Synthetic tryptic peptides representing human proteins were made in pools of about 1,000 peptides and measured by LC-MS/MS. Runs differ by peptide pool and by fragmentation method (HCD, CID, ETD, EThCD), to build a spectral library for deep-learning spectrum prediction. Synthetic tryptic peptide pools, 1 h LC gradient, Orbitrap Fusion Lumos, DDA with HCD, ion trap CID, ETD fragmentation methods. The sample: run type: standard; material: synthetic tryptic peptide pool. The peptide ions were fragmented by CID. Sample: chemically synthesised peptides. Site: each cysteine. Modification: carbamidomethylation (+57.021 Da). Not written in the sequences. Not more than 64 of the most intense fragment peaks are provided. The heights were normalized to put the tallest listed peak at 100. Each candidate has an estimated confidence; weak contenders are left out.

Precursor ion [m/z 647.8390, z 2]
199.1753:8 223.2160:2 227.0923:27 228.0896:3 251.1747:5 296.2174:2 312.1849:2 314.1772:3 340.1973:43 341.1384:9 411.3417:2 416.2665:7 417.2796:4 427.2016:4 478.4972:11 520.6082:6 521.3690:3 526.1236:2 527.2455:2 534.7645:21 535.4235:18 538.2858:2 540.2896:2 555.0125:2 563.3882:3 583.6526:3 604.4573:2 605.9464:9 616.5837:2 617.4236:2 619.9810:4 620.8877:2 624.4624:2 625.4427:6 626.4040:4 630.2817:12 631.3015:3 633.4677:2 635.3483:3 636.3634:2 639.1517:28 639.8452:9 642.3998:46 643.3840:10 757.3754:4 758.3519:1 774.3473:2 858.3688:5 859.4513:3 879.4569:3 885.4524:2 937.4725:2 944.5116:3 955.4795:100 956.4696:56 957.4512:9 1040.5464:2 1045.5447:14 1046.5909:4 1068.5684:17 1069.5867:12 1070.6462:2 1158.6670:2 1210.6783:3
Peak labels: 416.2665 y4 | 757.3754 y7 | 955.4795 y9 | 1068.5684 y10 | 340.1973 b3 | 538.2858 b5 | 937.4725 y9-18 | 312.1849 a3 | 956.4696 y9 isotope | 1069.5867 y10 isotope
Rank 1: PELPTDPEGALR (leaning)